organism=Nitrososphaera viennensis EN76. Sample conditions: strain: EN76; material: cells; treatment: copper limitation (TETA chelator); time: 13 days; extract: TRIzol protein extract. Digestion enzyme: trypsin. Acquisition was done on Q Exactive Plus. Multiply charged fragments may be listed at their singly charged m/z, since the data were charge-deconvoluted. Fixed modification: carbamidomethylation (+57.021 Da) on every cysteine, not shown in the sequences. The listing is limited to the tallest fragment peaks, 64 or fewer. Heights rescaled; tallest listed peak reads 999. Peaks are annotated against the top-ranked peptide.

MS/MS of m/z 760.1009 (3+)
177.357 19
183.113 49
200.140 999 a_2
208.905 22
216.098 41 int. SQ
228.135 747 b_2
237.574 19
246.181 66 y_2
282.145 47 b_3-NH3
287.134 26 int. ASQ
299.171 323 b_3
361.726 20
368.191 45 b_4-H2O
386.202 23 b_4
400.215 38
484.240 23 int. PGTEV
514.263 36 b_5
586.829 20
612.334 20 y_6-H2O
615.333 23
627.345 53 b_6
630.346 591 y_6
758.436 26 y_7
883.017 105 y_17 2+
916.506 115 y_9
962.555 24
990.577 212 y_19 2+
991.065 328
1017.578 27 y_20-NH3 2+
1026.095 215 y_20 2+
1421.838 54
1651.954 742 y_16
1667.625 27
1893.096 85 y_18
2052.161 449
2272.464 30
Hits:
1. NLASQIPGRVVNISAKPGTEVK - 0.90
PTMs: none | Precursor error: +0.2 ppm | Share of listed intensity explained: 80% | Bond coverage: 9 of 21 | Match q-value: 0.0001 | Taxon: Nitrososphaera viennensis